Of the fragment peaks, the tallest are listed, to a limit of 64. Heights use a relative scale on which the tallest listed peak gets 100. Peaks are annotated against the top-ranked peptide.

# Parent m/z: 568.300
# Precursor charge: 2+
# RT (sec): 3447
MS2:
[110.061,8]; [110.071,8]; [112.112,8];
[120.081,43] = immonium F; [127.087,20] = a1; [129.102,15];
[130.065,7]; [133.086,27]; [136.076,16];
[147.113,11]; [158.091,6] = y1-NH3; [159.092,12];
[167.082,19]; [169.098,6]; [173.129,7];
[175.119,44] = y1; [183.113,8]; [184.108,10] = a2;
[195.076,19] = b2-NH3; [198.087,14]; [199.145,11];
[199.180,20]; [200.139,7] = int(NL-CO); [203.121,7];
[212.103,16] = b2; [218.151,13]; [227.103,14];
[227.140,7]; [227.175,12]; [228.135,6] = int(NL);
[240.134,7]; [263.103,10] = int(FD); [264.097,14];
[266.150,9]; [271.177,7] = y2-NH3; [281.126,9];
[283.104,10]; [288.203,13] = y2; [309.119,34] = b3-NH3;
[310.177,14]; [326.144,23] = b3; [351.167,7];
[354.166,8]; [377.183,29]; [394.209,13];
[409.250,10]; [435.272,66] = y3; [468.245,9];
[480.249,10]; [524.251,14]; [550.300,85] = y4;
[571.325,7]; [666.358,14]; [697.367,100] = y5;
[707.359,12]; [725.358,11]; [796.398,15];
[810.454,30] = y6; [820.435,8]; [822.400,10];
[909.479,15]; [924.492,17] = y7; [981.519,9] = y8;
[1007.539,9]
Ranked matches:
#1 [+26.0157]-QGNLFDFLR, very likely
Modifications: an acetaldehyde adduct on the N-terminus
Cleavages seen: 8 of 8
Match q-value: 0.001
Protein: 5'-nucleotidase domain-containing protein 2 (NT5DC2, Q9H857)
Protein positions: 336-344
Organism: Homo sapiens

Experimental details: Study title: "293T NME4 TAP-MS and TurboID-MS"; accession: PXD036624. Sample species: Homo sapiens. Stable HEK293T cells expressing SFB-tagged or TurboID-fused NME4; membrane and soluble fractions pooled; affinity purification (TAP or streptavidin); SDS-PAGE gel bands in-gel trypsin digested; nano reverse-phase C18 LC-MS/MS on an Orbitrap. Recorded for this sample: strain: HEK293T; material: cells; treatment: bait: NME4. Enzyme used for proteolysis: trypsin. Instrument used: Q Exactive HF. Fragmentation used: HCD.